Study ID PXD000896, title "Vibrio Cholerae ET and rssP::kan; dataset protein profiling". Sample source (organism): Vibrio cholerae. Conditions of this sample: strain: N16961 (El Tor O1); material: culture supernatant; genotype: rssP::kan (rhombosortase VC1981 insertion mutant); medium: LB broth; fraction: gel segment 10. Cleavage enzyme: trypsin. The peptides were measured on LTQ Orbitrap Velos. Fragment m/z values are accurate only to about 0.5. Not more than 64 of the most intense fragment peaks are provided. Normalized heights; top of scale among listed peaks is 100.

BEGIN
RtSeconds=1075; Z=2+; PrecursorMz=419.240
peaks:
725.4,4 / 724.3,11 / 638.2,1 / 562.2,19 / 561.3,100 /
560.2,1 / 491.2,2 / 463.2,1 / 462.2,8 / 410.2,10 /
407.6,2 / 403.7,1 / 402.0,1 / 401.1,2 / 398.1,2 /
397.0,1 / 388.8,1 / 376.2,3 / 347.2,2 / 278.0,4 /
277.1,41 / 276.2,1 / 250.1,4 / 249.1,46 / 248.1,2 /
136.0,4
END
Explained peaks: y2+ +TK at 248.1, y3+ +V at 347.2, y4+ +D at 462.2, y5+ +V at 561.3, y6+ +Y at 724.3, b2+ +LY at 277.1, b3+ +V at 376.2, b4+ +D at 491.2, a2+ at 249.1, prec-H2O++ at 410.2, Imm-Y at 136.0, y5+ iso1 at 562.2, y6+ iso1 at 725.4
Proposed sequence: LYVDVTK, high
Modifications: none
Elemental formula: C39H64N8O12
Share of listed intensity explained: 91%
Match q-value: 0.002
Order taken from the database: T6-K7